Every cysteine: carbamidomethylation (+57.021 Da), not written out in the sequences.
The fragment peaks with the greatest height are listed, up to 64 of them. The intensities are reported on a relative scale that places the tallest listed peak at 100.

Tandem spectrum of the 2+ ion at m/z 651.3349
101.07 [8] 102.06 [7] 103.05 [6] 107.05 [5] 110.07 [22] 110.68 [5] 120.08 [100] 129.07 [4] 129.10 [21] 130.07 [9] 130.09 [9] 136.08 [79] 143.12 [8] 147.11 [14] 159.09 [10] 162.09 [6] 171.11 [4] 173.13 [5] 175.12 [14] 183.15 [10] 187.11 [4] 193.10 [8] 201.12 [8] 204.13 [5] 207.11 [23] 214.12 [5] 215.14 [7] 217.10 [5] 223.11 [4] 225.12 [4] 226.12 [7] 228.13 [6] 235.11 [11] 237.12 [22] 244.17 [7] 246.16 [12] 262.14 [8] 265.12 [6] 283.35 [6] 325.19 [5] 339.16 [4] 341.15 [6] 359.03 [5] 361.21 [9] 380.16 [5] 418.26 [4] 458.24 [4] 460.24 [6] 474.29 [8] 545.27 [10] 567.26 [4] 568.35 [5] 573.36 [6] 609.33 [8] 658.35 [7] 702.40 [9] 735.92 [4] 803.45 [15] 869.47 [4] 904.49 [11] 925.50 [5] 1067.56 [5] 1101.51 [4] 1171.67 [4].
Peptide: FSYTTEVLVDK [99%]
Modifications: none
Elemental formula: C60H92N12O20
Calculated monoisotopic mass: 1300.6551 Da
Matched intensity: 56%
From protein: Vitellogenin domain-containing protein (mttp, A0A8C4DHA7)
Peak identities: 102.06 = immonium E | 120.08 = immonium F | 129.10 = y1-H2O | 130.09 = y1-NH3 | 136.08 = immonium Y | 147.11 = y1 | 207.11 = a2 | 217.10 = b2-H2O | 235.11 = b2 | 237.12 = int YT-CO | 262.14 = y2 | 265.12 = int YT | 361.21 = y3 | 380.16 = b3-H2O | 474.29 = y4 | 573.36 = y5 | 702.40 = y6 | 803.45 = y7 | 904.49 = y8 | 1067.56 = y9

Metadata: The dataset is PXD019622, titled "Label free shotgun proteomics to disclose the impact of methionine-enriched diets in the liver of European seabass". The sample under study is from Dicentrarchus labrax. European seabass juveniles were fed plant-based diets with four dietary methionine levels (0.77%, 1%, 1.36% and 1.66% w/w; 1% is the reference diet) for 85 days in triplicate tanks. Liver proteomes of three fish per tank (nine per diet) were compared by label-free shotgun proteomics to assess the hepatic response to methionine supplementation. Sample details: material: liver; time: 85 days of feeding. Cleaved with trypsin. The peptides were measured on Q Exactive.